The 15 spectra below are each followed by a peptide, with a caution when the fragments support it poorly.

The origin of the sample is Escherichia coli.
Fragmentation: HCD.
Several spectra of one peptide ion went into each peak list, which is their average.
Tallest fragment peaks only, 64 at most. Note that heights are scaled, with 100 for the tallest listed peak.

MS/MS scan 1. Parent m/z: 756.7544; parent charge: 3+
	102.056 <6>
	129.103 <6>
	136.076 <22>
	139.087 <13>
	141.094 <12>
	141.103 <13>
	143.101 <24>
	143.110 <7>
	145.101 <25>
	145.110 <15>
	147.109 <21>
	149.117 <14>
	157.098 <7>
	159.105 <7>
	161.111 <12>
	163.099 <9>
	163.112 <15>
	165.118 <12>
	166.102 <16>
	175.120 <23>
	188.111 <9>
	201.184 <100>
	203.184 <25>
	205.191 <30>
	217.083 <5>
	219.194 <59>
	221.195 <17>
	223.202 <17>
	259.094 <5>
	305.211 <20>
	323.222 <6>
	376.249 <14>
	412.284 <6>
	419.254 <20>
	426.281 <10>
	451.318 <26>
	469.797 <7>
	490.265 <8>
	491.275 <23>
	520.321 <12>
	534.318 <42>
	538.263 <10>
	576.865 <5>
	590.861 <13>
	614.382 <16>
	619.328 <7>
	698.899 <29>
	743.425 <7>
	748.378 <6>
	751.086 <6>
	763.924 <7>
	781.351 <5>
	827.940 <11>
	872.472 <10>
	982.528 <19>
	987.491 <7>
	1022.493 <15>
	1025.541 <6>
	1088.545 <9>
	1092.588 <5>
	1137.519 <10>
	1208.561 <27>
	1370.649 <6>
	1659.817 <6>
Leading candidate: [iTRAQ8plex]-NK[iTRAQ8plex]SEITDEEYK[iTRAQ8plex]
Match probability: 99%
PTMs: an iTRAQ 8-plex tag on the N-terminus, an iTRAQ 8-plex tag on K2 and an iTRAQ 8-plex tag on K11
Chemical formula: C78[13C]21H162N23[15N]3O33
Source protein: Chaperone protein HtpG (htpG, P0A6Z3)
Residues the ladder does not order: none
Fragment assignments:
ion	m/z
b4^2+	534.318
b7^2+	698.899
y1	451.318
imm(Y)	136.076
cleaved tag	305.211
b1	419.254
y2	614.382
b5^2+	590.861
b9^2+	827.940
b2^2+	426.281
y4	872.472
y6	1088.545
b3^2+	469.797
y5	987.491
y3	743.425
imm(E)	102.056
precursor-NH3^3+	751.086

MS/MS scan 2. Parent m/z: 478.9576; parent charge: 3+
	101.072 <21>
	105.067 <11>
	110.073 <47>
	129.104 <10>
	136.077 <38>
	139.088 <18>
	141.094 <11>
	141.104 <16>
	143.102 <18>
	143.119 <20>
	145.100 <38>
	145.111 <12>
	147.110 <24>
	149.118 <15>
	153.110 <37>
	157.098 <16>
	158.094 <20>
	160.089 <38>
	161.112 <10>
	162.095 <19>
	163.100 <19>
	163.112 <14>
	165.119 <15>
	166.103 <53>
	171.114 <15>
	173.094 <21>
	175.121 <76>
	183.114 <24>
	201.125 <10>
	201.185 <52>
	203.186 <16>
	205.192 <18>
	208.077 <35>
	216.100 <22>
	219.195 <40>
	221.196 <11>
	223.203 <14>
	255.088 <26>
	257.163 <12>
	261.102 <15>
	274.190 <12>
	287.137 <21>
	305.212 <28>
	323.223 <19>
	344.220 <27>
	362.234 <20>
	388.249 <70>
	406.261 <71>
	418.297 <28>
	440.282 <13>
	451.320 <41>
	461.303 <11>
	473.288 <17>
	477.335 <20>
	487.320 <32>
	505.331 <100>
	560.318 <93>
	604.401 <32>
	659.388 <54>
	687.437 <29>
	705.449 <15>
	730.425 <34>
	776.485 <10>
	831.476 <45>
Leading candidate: [iTRAQ8plex]-TVVTAVSQAVR
Match probability: 99%
PTMs: an iTRAQ 8-plex tag on the N-terminus
Chemical formula: C55[13C]7H111N18[15N]O19
Source protein: Aminopeptidase N (pepN, P04825)
Residues the ladder does not order: Q8-A9
Fragment assignments:
ion	m/z
b2	505.331
y5	560.318
y1	175.121
b1	406.261
y6	659.388
y8	831.476
y7	730.425
b3	604.401
b2-H2O	487.320
b4-H2O	687.437
cleaved tag	305.212
imm(Q)	101.072
int SQA	287.137
a2	477.335
y1-NH3	158.094
y4	473.288
b4	705.449
y2-NH3	257.163
y2	274.190
b5	776.485

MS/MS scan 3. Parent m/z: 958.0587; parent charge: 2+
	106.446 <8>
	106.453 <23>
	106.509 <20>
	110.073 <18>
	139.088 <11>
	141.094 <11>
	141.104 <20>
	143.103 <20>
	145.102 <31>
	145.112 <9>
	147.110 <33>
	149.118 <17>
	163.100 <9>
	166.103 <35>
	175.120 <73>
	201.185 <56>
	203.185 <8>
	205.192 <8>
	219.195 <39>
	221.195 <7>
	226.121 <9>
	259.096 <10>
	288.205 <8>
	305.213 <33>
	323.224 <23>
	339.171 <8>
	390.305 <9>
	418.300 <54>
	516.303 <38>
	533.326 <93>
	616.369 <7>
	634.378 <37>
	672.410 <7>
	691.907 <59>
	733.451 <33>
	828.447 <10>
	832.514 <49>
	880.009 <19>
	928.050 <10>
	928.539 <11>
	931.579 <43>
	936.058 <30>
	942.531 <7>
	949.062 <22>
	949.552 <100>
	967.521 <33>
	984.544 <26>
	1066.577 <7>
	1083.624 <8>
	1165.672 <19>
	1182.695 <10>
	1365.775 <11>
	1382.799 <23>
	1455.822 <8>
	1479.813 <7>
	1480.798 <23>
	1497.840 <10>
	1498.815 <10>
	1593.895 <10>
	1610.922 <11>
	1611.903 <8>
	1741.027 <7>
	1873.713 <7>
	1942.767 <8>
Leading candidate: [iTRAQ8plex]-LDTVVVPTNRPMIR
Match probability: 99%
PTMs: an iTRAQ 8-plex tag on the N-terminus
Chemical formula: C77[13C]7H147N24[15N]O23S
Source protein: Protein translocase subunit SecA (secA, P10408)
Residues the ladder does not order: P7-N9, P11-M12
Fragment assignments:
ion	m/z
precursor-NH3^2+	949.552
b2	533.326
y1	175.120
y12^2+	691.907
b1	418.300
b5	832.514
b6	931.579
y4	516.303
b3	634.378
b4	733.451
y8-NH3	967.521
cleaved tag	305.213
y8	984.544
y13-NH3	1480.798
y12	1382.799
precursor-H2O^2+	949.062
y10-NH3	1165.672
y12-NH3	1365.775
b12-NH3	1610.922
y13	1497.840
y10	1182.695
a1	390.305
y2	288.205
y9	1083.624
b12-NH3 isotope	1611.903
b3-H2O	616.369
y9-NH3	1066.577
b13	1741.027
y5	672.410

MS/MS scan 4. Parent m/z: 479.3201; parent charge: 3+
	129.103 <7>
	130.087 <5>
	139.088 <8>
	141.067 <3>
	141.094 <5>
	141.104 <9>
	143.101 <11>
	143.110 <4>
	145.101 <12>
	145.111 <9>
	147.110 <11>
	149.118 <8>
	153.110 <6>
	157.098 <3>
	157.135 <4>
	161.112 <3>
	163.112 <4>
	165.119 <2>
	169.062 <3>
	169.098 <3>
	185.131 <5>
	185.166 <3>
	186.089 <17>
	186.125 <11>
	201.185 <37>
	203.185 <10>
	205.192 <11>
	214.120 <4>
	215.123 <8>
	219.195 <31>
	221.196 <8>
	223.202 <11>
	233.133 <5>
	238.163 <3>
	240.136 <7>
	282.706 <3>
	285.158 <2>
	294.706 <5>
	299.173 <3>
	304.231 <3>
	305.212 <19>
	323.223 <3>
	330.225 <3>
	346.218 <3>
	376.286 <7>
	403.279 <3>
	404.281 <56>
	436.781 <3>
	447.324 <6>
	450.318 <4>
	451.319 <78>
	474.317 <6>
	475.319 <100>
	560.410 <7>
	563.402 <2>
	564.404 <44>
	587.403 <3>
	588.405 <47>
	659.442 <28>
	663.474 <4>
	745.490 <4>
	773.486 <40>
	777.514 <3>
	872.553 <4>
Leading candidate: [iTRAQ8plex]-VAIANVLK[iTRAQ8plex]
Match probability: 99%
PTMs: an iTRAQ 8-plex tag on the N-terminus and an iTRAQ 8-plex tag on K8
Chemical formula: C52[13C]14H118N16[15N]2O16
Source protein: Small ribosomal subunit protein uS8 (rpsH, P0A7W7)
Residues the ladder does not order: none
Fragment assignments:
ion	m/z
b2	475.319
y1	451.319
b1	404.281
b3	588.405
y2	564.404
b5	773.486
b4	659.442
cleaved tag	305.212
int AN	186.089
int NV-CO	186.125
a3	560.410
a1	376.286
a2	447.324
int AI	185.131
int AI-CO	157.135
a5	745.490
int NV	214.120
y3	663.474
b6	872.553
y2^2+	282.706
y4	777.514
int IAN	299.173
int ANV	285.158

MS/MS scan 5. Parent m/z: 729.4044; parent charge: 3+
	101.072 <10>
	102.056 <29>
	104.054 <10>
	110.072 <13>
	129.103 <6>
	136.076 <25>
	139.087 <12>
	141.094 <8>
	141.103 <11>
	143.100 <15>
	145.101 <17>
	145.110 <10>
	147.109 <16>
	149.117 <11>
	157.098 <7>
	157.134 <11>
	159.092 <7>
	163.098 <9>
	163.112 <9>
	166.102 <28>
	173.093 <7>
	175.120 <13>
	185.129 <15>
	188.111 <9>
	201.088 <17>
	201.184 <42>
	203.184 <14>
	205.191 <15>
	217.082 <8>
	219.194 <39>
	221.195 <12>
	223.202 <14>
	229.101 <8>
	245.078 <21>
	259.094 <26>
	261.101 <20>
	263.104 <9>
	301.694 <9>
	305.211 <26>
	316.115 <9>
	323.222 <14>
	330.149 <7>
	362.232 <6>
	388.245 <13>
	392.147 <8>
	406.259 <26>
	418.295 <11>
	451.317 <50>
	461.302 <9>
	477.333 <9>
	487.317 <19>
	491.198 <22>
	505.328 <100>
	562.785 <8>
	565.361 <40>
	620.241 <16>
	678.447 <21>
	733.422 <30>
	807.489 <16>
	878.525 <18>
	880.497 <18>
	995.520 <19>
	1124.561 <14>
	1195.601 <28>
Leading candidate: [iTRAQ8plex]-TVPMFN[Deamidated]EALAELNK[iTRAQ8plex]
Match probability: 99%
PTMs: an iTRAQ 8-plex tag on the N-terminus, deamidation on N6 and an iTRAQ 8-plex tag on K14
Chemical formula: C84[13C]14H160N22[15N]2O29S
Source protein: Small ribosomal subunit protein uS2 (rpsB, P0A7V0)
Residues the ladder does not order: P3-M4
Fragment assignments:
ion	m/z
b2	505.328
y1	451.317
y2	565.361
b4	733.422
imm(E)	102.056
b8	1195.601
cleaved tag	305.211
b1	406.259
int PMFN[Deamidated]	491.198
y3	678.447
b6	995.520
b2-H2O	487.317
y5	878.525
b5	880.497
int PMFN[Deamidated]E	620.241
y4	807.489
b7	1124.561
imm(M)	104.054
int N[Deamidated]EA	316.115
a2	477.333
int FN[Deamidated]E	392.147

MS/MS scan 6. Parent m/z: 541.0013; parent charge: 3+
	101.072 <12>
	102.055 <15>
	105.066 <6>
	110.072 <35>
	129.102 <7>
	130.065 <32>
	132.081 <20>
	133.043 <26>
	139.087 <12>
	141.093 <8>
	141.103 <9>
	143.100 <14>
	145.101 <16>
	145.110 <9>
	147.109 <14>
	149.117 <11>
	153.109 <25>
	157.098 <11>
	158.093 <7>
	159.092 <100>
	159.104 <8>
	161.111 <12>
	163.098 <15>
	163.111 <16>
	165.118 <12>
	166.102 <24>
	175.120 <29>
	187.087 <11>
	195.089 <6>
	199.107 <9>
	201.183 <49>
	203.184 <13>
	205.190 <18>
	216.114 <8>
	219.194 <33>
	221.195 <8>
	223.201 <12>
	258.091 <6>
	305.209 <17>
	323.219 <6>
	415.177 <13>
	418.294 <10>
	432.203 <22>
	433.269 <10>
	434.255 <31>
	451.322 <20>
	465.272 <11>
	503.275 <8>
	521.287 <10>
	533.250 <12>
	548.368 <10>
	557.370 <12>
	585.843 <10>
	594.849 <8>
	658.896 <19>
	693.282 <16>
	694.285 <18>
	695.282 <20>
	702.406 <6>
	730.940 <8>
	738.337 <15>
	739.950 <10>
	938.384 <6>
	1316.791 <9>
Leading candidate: [iTRAQ8plex]-LRPEELQK[iTRAQ8plex]
Match probability: 90%
PTMs: an iTRAQ 8-plex tag on the N-terminus and an iTRAQ 8-plex tag on K8
Chemical formula: C58[13C]14H125N19[15N]2O20
Source protein: DNA topoisomerase 4 subunit A (parC, P0AFI2)
Residues the ladder does not order: R2-E5, L6-Q7
Fragment assignments:
ion	m/z
y1	451.322
cleaved tag	305.209
imm(E)	102.055
imm(Q)	101.072
b2-NH3	557.370
b5^2+	465.272
b7^2+	585.843
b1	418.294

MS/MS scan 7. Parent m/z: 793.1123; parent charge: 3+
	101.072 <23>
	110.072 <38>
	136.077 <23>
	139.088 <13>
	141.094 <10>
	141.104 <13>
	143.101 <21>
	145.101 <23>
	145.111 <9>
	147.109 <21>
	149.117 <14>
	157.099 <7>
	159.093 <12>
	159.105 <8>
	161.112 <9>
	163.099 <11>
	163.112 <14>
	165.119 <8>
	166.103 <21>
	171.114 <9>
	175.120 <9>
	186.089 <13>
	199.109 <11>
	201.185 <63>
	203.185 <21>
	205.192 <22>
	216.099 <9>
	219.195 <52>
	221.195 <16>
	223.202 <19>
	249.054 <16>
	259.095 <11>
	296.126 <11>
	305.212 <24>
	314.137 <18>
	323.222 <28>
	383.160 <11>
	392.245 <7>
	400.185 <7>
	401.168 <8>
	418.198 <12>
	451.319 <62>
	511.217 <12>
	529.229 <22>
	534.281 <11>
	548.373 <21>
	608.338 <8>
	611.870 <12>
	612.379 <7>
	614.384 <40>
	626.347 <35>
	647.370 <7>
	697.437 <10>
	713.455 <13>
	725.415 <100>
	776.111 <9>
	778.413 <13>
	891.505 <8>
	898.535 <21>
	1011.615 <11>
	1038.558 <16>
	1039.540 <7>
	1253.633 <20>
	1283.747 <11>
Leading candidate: [iTRAQ8plex]-SSFVPTDSQIIGQVYK[iTRAQ8plex]
Match probability: 99%
PTMs: an iTRAQ 8-plex tag on the N-terminus and an iTRAQ 8-plex tag on K16
Chemical formula: C94[13C]14H173N25[15N]2O32
Source protein: Uncharacterized protein YjeI (yjeI, P0AF70)
Residues the ladder does not order: S2-F3, P5-Q9, G12-Q13
Fragment assignments:
ion	m/z
b4	725.415
y1	451.319
y2	614.384
b3	626.347
cleaved tag	305.212
imm(Y)	136.077
imm(Q)	101.072
int PTDSQ	529.229
y5	898.535
b9	1253.633
int PTD	314.137
y3	713.455
int PTD-H2O	296.126
y6	1011.615
b3-H2O	608.338
int PTDS	401.168
b1	392.245

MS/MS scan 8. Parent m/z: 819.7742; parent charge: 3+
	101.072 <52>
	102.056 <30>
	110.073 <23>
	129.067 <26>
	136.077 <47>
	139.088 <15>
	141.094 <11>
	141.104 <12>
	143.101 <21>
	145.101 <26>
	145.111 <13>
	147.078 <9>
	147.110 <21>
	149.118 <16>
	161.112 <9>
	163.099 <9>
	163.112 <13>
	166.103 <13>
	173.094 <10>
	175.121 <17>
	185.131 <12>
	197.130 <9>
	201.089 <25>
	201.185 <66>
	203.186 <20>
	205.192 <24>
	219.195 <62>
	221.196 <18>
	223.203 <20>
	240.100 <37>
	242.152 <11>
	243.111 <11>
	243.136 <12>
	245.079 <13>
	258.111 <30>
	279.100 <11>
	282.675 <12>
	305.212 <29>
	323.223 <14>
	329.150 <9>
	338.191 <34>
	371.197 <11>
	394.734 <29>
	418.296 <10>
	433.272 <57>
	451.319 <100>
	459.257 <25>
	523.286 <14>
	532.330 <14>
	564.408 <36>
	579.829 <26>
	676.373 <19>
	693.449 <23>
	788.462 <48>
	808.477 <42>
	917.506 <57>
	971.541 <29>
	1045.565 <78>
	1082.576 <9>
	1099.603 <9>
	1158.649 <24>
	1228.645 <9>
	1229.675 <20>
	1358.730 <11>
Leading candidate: [iTRAQ8plex]-QNQLEQLAEQYDELK[iTRAQ8plex]
Match probability: 99%
PTMs: an iTRAQ 8-plex tag on the N-terminus and an iTRAQ 8-plex tag on K15
Chemical formula: C93[13C]14H173N27[15N]2O36
Source protein: DNA-directed RNA polymerase subunit beta (rpoB, P0A8V2)
Residues the ladder does not order: N2-L4
Fragment assignments:
ion	m/z
y1	451.319
b6	1045.565
b1	433.272
b5	917.506
imm(Q)	101.072
b4	788.462
imm(Y)	136.077
y4	808.477
y2	564.408
imm(E)	102.056
y5	971.541
cleaved tag	305.212
b7	1158.649
y3	693.449
int QLE	371.197
b9	1358.730
y6	1099.603
y7	1228.645
int AEQ	329.150
y6-NH3	1082.576

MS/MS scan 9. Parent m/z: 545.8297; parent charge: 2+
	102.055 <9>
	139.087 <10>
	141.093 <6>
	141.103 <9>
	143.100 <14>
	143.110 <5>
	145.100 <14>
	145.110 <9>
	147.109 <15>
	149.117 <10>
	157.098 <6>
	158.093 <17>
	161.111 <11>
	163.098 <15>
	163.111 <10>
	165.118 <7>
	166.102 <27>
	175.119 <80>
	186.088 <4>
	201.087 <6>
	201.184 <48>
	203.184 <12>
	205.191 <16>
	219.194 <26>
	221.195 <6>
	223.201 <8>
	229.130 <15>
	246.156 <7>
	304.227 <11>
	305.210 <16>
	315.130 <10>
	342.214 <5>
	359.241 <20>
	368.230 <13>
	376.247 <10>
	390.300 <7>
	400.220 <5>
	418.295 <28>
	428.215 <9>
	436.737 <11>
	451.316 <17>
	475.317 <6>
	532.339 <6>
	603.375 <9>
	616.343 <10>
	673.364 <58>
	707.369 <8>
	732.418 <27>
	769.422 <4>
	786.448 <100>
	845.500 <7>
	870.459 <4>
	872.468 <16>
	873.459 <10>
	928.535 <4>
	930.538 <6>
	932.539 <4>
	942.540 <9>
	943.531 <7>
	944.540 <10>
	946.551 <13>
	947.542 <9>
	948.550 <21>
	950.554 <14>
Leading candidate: [iTRAQ8plex]-LGGAEIAR
Match probability: 99%
PTMs: an iTRAQ 8-plex tag on the N-terminus
Chemical formula: C40[13C]7H83N14[15N]O14
Source protein: Small ribosomal subunit protein uS3 (rpsC, P0A7V3)
Residues the ladder does not order: none
Fragment assignments:
ion	m/z
y1	175.119
y7	673.364
b1	418.295
b5	732.418
y3	359.241
y1-NH3	158.093
cleaved tag	305.210
y2-NH3	229.130
int GGAE	315.130
y6	616.343
b4	603.375
imm(E)	102.055
b6	845.500
y2	246.156
a1	390.300
b2	475.317
b3	532.339
y3-NH3	342.214
int GGA	186.088

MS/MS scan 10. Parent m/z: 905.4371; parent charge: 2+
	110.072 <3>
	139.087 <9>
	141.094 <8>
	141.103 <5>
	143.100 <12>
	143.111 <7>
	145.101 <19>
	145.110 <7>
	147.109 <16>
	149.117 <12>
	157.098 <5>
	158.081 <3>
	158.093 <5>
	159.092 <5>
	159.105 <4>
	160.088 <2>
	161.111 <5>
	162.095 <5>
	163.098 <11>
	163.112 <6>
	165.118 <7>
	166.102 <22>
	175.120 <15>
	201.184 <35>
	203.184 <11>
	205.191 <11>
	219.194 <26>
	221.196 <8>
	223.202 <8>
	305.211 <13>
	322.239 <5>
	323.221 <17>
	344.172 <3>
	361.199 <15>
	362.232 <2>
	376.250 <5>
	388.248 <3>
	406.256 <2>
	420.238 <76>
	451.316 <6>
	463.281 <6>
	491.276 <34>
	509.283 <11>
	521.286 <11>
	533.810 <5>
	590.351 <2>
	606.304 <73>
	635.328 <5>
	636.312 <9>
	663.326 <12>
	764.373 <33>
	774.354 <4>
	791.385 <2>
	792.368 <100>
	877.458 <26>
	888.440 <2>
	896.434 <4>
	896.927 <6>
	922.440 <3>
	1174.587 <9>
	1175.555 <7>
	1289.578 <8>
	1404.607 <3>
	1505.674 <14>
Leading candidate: [iTRAQ8plex]-TDDTANAQQAEWR
Match probability: 90%
PTMs: an iTRAQ 8-plex tag on the N-terminus
Chemical formula: C68[13C]7H116N23[15N]O28
Source protein: Methionine synthase (metH, P13009)
Residues the ladder does not order: T4-N6, A7-E11
Fragment assignments:
ion	m/z
y1	175.120
y2	361.199
cleaved tag	305.211
b2	521.286
b3	636.312
y10	1174.587
y11	1289.578
precursor-NH3^2+	896.927
imm(W)	159.092
y1-NH3	158.093
precursor-H2O^2+	896.434
y12	1404.607
b6	922.440
y2-NH3	344.172
y7	888.440
b1	406.256

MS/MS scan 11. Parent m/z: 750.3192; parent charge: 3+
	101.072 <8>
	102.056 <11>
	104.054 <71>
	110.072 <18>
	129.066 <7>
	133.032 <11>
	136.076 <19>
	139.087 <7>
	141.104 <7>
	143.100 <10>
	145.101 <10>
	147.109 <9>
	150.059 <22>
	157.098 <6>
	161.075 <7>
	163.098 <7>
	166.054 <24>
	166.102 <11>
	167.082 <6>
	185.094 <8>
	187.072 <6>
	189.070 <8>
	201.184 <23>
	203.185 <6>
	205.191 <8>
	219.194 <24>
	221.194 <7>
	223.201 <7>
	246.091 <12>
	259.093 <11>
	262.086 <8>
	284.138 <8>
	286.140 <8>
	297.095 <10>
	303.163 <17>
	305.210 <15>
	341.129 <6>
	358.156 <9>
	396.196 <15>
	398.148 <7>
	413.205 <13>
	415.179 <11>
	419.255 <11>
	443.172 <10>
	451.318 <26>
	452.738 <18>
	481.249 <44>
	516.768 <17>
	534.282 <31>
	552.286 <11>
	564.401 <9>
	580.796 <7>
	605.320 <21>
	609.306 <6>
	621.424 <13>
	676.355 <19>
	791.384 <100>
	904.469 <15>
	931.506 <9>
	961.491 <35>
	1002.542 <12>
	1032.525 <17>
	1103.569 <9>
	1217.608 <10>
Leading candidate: [iTRAQ8plex]-NDAADLGAAGGMGGMGGMGGM[Oxidation]M
Match probability: 35%
Alternative assignments: [iTRAQ8plex]-NDAADLGAAGGMGGMGGMGGMM[Oxidation] (confidence 25%); [iTRAQ8plex]-NDAADLGAAGGMGGMGGM[Oxidation]GGMM (confidence 15%); [iTRAQ8plex]-NDAADLGAAGGMGGM[Oxidation]GGMGGMM (confidence 15%)
The fragments leave the site open.
Source protein: Chaperonin GroEL (groEL, P0A6F5)
Fragment assignments (best match):
ion	m/z
b5	791.384
imm(M)	104.054
b7	961.491
b2	534.282
y1	150.059
b3	605.320
b4	676.355
b8	1032.525
cleaved tag	305.210
b6	904.469
int GGM	246.091
b1	419.255
y2	297.095
b11	1217.608
b9	1103.569
int GGM[Oxidation]	262.086
int DLG	286.140

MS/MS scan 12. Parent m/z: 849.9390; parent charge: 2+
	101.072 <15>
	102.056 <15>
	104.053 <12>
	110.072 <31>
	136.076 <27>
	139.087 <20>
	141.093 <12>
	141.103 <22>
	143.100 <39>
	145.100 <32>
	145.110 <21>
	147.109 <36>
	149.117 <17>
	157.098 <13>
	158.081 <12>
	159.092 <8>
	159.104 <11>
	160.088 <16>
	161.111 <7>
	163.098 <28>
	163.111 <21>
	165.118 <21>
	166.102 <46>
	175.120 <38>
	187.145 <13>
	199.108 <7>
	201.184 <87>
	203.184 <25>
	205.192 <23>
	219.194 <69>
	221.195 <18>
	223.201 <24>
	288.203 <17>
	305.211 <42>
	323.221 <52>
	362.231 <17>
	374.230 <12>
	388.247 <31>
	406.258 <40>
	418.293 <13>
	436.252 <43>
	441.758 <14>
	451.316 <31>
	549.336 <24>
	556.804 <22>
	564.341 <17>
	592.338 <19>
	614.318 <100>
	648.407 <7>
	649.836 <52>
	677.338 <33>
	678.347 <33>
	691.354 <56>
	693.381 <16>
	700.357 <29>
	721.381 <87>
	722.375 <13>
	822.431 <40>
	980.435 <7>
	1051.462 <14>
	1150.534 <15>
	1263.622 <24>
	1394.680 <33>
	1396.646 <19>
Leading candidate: [iTRAQ8plex]-MLVATSDLEMER
Match probability: 90%
PTMs: an iTRAQ 8-plex tag on the N-terminus
Chemical formula: C64[13C]7H123N18[15N]O24S2
Source protein: L-2-hydroxyglutarate dehydrogenase (lhgD, P37339)
Residues the ladder does not order: T5-D7, L8-E11
Fragment assignments:
ion	m/z
b1	436.252
cleaved tag	305.211
y1	175.120
y5	677.338
y11	1263.622
b2	549.336
imm(E)	102.056
y10	1150.534
y9	1051.462
imm(M)	104.053
b3	648.407
y8	980.435

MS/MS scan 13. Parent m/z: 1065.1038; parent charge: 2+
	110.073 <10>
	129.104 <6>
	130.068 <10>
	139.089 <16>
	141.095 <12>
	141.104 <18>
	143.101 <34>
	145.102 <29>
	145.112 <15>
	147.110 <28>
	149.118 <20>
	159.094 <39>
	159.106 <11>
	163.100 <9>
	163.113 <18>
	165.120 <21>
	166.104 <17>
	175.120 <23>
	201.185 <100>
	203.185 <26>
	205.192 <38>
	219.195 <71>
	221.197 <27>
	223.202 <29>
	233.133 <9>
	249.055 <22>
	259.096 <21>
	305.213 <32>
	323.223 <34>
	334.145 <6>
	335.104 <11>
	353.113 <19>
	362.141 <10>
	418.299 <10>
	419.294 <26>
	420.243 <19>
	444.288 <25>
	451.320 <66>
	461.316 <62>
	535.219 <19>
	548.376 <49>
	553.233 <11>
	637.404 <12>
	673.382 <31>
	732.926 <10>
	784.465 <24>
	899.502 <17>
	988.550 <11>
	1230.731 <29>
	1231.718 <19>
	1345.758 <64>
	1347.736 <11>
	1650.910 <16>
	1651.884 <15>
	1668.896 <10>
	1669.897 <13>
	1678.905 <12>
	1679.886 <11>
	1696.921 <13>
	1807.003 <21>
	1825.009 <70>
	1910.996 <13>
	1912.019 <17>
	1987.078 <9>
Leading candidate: [iTRAQ8plex]-RPPITVFDDFWK[iTRAQ8plex]
Match probability: 90%
PTMs: an iTRAQ 8-plex tag on the N-terminus and an iTRAQ 8-plex tag on K12
Chemical formula: C88[13C]14H153N23[15N]2O24
Source protein: NH(3)-dependent NAD(+) synthetase (nadE, P18843)
Residues the ladder does not order: P2-D8
Fragment assignments:
ion	m/z
y1	451.320
b9	1345.758
b1	461.316
imm(W)	159.094
cleaved tag	305.213
b9^2+	673.382
b8	1230.731
y3	784.465
b8 isotope	1231.718
y4	899.502
y11-H2O	1650.910
y11-NH3	1651.884
y11 isotope	1669.897
y2	637.404
b11	1678.905
b11 isotope	1679.886
y11	1668.896

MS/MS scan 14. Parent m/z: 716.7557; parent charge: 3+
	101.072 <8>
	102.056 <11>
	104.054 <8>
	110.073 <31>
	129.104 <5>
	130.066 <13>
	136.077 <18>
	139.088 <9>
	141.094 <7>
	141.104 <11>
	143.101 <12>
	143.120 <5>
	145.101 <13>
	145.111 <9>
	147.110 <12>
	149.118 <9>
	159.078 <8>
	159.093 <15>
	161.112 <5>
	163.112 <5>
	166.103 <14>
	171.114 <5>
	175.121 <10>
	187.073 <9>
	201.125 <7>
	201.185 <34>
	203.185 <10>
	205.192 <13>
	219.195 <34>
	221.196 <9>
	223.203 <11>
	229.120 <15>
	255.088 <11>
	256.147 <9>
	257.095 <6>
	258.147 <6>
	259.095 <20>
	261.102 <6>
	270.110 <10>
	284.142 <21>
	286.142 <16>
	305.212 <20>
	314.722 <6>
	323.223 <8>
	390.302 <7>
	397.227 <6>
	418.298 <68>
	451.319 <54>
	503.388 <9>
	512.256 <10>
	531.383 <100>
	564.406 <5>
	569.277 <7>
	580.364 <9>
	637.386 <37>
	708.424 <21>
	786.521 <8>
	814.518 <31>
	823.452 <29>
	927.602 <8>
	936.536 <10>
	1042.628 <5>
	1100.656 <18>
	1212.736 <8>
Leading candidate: [iTRAQ8plex]-LLPWIDGLLDAGEK[iTRAQ8plex]
Match probability: 99%
PTMs: an iTRAQ 8-plex tag on the N-terminus and an iTRAQ 8-plex tag on K14
Chemical formula: C86[13C]14H162N22[15N]2O27
Source protein: Fructose-bisphosphate aldolase class 2 (fbaA, P0AB71)
Residues the ladder does not order: P3-W4, G7-L8
Fragment assignments:
ion	m/z
b2	531.383
b1	418.298
y1	451.319
y3	637.386
b4	814.518
y5	823.452
y4	708.424
int PW	284.142
cleaved tag	305.212
int IDG	286.142
imm(W)	159.093
int ID	229.120
imm(E)	102.056
y6	936.536
int PWID	512.256
int DA	187.073
y2	580.364
a2	503.388
int PW-CO	256.147
b8	1212.736
a4	786.521
int DA-CO	159.078
b5	927.602
int ID-CO	201.125
int PWIDG	569.277
a1	390.302
int LPW	397.227
int GL-CO	143.120
int GL	171.114
b6	1042.628

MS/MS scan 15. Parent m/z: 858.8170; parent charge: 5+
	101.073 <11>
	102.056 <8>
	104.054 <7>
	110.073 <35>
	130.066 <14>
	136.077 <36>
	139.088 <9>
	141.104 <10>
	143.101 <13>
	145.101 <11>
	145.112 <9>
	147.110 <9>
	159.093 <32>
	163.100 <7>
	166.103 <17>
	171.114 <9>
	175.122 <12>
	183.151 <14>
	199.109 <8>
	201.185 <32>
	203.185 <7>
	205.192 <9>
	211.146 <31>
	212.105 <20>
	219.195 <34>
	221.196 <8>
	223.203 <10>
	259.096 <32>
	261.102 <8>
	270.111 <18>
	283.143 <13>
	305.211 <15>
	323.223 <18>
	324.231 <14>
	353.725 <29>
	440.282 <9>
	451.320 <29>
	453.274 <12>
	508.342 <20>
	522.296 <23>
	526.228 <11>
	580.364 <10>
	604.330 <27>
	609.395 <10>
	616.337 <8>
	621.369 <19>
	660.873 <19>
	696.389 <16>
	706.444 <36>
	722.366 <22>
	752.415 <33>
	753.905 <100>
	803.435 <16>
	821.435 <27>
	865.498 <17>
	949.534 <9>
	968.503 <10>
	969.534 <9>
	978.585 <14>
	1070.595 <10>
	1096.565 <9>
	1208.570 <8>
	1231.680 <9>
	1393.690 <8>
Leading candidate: [iTRAQ8plex]-SSEGGVFNN[Deamidated]AAQVWNHTFYWNC[Carbamidomethyl]LAPNAGGEPTGK[iTRAQ8plex]
Match probability: 25%
Alternative assignments: [iTRAQ8plex]-SSEGGVFNNAAQVWN[Deamidated]HTFYWNC[Carbamidomethyl]LAPNAGGEPTGK[iTRAQ8plex] (confidence 20%); [iTRAQ8plex]-SSEGGVFNNAAQVWNHTFYWN[Deamidated]C[Carbamidomethyl]LAPNAGGEPTGK[iTRAQ8plex] (confidence 20%); [iTRAQ8plex]-SSEGGVFN[Deamidated]NAAQVWNHTFYWNC[Carbamidomethyl]LAPNAGGEPTGK[iTRAQ8plex] (confidence 20%)
The fragments leave the site open.
Source protein: Superoxide dismutase [Fe] (sodB, P0AGD3)
Fragment assignments (best match):
ion	m/z
y4	706.444
imm(Y)	136.077
imm(H)	110.073
imm(W)	159.093
y4^2+	353.725
y1	451.320
b6	821.435
b5	722.366
y2	508.342
cleaved tag	305.211
int APN	283.143
imm(Q)	101.073
int PNAGGE	526.228
b7	968.503
y3	609.395
y7	949.534
y10^2+	616.337
imm(E)	102.056